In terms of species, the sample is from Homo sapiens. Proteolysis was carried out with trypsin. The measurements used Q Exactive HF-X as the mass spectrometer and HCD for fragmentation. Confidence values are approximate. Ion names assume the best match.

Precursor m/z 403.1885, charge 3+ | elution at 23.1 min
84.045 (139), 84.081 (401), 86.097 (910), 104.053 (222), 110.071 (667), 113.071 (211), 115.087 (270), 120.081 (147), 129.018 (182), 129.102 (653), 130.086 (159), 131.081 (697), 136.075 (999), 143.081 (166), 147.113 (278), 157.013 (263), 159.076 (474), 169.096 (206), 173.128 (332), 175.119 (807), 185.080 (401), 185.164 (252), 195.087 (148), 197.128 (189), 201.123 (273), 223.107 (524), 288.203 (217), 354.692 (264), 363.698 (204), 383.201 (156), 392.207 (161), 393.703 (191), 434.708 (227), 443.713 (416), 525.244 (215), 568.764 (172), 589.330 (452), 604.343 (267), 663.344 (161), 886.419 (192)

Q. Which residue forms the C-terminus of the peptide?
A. R, that is, arginine.

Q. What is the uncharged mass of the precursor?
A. The calculation (m/z − 1.00728) × 3 returns 1206.544 Da.

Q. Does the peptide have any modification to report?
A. None.

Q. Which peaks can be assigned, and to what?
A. 175.119 is y1, 589.330 is y5, 363.698 is y6^2, 392.207 is y7^2, 886.419 is y8, 443.713 is y8^2, 525.244 is y9^2, 568.764 is y10^2, 159.076 is b2, 354.692 is y6-H2O^2, 383.201 is y7-H2O^2, 434.708 is y8-H2O^2, 131.081 is a2, 195.087 is GH internal, 84.045 is immonium E-H2O, 86.097 is immonium L/I, 110.071 is immonium H, 136.075 is immonium Y

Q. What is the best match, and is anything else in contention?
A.
1) ASYCGHTEIAR (prob. 99%)

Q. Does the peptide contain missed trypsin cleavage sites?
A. None were missed.

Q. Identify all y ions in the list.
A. y1, y5, y6, y7, y8, y9 and y10.